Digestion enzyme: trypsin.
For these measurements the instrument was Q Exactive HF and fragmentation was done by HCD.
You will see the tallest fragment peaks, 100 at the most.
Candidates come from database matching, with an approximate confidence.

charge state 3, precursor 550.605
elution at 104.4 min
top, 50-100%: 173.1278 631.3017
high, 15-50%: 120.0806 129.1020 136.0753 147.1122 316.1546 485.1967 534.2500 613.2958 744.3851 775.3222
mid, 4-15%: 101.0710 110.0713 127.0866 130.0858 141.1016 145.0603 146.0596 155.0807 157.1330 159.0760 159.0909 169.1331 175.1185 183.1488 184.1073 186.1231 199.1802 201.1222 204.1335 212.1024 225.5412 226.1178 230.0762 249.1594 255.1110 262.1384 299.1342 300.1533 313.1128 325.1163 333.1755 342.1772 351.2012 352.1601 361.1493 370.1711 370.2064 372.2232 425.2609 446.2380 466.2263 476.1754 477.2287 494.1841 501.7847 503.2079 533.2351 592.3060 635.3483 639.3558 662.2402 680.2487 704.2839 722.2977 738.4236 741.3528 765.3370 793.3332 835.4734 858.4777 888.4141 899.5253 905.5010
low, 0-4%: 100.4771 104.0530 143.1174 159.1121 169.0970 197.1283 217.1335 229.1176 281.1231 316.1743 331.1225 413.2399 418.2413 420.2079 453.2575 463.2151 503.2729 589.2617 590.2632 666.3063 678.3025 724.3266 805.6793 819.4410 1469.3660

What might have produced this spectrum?
DGGTYIDAILPGGSADK [0.99]

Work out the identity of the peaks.
631.3017 → y7
316.1546 → y7++
129.1020 → y1-H2O
534.2500 → y6
136.0753 → imm. Y
485.1967 → PGGSAD internal
147.1122 → y1
775.3222 → b8-H2O
613.2958 → y7-H2O
744.3851 → y8
130.0858 → y1-NH3
888.4141 → b9-H2O
262.1384 → y2
793.3332 → b8
476.1754 → b5-H2O
477.2287 → y5
212.1024 → PGG internal
313.1128 → b4-H2O
299.1342 → PGGS internal
370.1711 → PGGSA internal
704.2839 → b7-H2O
300.1533 → IDA internal
333.1755 → y3
230.0762 → b3
765.3370 → a8
494.1841 → b5
722.2977 → b7
145.0603 → a2
331.1225 → b4
420.2079 → y4
463.2151 → YIDA internal
413.2399 → IDAI internal
589.2617 → b6-H2O

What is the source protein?
Protein MET1, chloroplastic (MET1, Q94BS2, Arabidopsis thaliana), residues 106 to 122; the same sequence is also encoded elsewhere (other genes: 1).